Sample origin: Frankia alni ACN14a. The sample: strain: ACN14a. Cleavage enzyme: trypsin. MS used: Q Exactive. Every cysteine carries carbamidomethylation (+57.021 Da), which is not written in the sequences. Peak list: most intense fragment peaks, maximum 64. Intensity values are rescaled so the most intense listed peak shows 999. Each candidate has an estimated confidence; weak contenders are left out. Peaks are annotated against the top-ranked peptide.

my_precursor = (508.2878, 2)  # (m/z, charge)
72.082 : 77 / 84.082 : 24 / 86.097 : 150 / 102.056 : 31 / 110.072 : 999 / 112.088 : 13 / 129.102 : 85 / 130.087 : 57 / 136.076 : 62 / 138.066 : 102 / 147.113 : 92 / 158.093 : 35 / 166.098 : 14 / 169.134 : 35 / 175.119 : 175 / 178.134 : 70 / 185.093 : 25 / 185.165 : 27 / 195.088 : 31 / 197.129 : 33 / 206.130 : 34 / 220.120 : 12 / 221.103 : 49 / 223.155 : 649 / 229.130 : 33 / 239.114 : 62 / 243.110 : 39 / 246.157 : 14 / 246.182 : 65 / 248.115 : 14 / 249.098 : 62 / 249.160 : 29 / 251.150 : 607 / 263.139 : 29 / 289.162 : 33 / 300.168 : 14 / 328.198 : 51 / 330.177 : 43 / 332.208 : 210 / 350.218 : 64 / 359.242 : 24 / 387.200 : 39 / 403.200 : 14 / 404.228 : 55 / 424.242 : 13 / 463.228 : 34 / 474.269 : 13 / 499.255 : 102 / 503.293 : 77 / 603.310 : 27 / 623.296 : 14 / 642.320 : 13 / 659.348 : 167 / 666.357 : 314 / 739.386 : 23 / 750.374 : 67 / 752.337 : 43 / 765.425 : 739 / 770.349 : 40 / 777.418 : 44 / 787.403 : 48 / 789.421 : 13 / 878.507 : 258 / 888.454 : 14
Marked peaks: 175.119 y1+; 246.157 y2+; 404.228 y4+; 503.293 y5+; 666.357 y6+; 765.425 y7+; 878.507 y8+; 251.150 b2+; 350.218 b3+; 158.093 y1-NH3+; 229.130 y2-NH3+; 300.168 y3-NH3+; 387.200 y4-NH3+; 332.208 b3-H2O+; 223.155 a2+; 263.139 internal VY; 72.082 Imm-V; 86.097 Imm-L/I; 110.072 Imm-H; 112.088 Imm-R-NH3; 136.076 Imm-Y
Candidates:
* HLVYVSAAR [confident, 99%]
Modifications: none | Molecular formula: C46H74N14O12 | Theoretical neutral mass: 1014.5611 Da | Mass error: -0.0 ppm | Intensity explained: 72% | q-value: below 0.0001 | Protein match: Probable acyl-CoA dehydrogenase fadE25 (FRAAL1982, Q0RPA1) | Order taken from the database: S6-A7